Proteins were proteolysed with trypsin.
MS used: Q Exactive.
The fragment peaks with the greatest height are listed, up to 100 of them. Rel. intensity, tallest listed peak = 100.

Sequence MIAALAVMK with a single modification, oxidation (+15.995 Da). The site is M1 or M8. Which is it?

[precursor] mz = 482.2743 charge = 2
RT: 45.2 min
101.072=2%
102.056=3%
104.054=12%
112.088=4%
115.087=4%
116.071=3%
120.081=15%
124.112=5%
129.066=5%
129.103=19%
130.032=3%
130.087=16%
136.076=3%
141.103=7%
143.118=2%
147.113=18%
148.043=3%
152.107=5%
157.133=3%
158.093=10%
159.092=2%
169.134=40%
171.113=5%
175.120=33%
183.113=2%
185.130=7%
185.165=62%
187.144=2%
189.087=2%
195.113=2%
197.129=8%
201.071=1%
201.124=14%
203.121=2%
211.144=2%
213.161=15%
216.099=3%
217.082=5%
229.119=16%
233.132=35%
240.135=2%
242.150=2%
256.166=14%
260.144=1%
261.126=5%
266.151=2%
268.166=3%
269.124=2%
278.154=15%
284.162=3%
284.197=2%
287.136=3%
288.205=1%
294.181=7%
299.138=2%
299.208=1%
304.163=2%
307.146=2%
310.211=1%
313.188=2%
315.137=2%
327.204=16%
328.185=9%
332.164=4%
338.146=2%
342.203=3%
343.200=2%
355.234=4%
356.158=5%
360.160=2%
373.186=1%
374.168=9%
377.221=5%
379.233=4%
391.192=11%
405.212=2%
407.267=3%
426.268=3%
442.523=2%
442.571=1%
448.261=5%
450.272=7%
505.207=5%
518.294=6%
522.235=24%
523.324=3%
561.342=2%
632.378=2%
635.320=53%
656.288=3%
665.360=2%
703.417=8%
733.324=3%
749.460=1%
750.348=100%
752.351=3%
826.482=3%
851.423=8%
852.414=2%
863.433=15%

M1 is the modified position, so the peptide reads M(ox)IAALAVMK. y2 at 278.154, y3 at 377.221 and y7 at 703.417 will fit M1 but will not fit M8.

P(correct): 0.99
Matched peaks:
147.113  y1
278.154  y2
377.221  y3
448.261  y4
561.342  y5
632.378  y6
703.417  y7
261.126  b2
332.164  b3
129.103  y1-18
130.087  y1-17
260.144  y2-18
197.129  b2-64
268.166  b3-64
523.324  b6-64
233.132  a2
450.272  precursor-64(2+)
104.054  immonium M
Probable second peptide in the scan: VLDLMSER (2+), giving y1 175.120, b2 213.161, y2 304.163, b3 328.185, y3 391.192, y4 522.235, y5 635.320, y6 750.348, y7 863.433